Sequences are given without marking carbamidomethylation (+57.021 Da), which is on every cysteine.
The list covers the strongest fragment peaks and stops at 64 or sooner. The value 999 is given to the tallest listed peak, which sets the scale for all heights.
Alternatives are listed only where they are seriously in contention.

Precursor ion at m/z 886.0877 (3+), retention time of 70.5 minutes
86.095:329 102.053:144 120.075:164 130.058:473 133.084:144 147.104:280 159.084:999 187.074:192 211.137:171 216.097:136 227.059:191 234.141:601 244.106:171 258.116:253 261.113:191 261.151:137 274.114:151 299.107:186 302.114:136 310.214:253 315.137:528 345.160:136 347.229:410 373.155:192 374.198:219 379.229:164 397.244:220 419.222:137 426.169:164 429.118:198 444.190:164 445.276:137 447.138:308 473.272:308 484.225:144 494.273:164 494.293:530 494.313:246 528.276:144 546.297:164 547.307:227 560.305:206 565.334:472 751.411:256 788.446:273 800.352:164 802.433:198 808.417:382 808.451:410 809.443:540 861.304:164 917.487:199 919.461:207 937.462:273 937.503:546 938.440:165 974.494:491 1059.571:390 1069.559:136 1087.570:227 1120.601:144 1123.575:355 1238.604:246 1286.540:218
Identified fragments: 234.141 is y2; 347.229 is y3; 494.293 is y4; 565.334 is y5; 751.411 is y6; 808.451 is y7; 937.462 is y8; 1123.575 is y9; 1238.604 is y10; 473.272 is b4; 560.305 is b5; 802.433 is b7; 974.494 is b9; 1087.570 is b10; 919.461 is y8-H2O; 1069.559 is b10-H2O; 1059.571 is a10; 310.214 is int. PIV; 397.244 is int. PIVS; 444.190 is int. EGWA; 447.138 is int. SEDD; 86.095 is imm L/I; 102.053 is imm E
Suggested sequence: YPIVSIEDGLSEDDWEGWAFLSK
How sure: very high
PTMs: none
Precursor error: +1.2 ppm
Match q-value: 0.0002
Protein: Enolase (eno, P48285)
Organism: Helicobacter pylori
Precursor neutral mass: 2655.241 Da
Stretches of unproven order: Y1-V4, I6-E7, D8-G9, S11-D13, S22-K23

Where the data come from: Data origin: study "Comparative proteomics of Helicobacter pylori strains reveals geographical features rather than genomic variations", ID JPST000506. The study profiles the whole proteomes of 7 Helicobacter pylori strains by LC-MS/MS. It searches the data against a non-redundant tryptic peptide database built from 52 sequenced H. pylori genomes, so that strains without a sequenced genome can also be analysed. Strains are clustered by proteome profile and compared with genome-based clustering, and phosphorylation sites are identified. Recorded for this sample: organism: Helicobacter pylori. The proteins were cleaved with trypsin.